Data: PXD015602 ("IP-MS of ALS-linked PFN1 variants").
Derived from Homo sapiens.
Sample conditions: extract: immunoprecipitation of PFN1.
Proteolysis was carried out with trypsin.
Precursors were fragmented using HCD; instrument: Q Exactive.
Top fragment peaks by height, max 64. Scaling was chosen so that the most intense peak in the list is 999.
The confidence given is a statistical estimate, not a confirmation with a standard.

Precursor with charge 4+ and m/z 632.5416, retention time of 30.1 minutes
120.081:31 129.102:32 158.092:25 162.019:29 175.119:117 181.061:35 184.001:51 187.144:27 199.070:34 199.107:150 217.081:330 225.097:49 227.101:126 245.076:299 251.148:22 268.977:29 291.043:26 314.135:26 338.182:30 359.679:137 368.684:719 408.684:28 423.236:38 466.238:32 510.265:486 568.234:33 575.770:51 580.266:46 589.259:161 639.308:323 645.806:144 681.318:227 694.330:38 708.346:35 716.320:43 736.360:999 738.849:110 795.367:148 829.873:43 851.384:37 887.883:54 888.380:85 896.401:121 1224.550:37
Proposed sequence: DEVSHLQSGSHLANNSDPESTFR (99%)
Elemental formula: C104H159N33O41 | Calculated mass: 2526.1371 Da | Error: +0.1 ppm | Share of listed intensity explained: 88%
Peak labels: 120.081 (immonium F), 158.092 (y1-NH3), 175.119 (y1), 199.107 (PE-CO internal), 217.081 (a2), 225.097 (SH internal), 227.101 (PE internal), 245.076 (b2), 251.148 (HL internal), 314.135 (PES internal), 338.182 (SHL internal), 359.679 (y6-H2O 2+), 368.684 (y6 2+), 423.236 (y3), 466.238 (SHLQ internal), 510.265 (y4), 568.234 (b5), 589.259 (b11 2+), 639.308 (y5), 645.806 (b12 2+), 681.318 (b6), 736.360 (y6), 795.367 (b15 2+), 829.873 (b16-H2O 2+), 851.384 (y7), 887.883 (b17-NH3 2+), 888.380 (b17-NH3 2+ isotope), 896.401 (b8)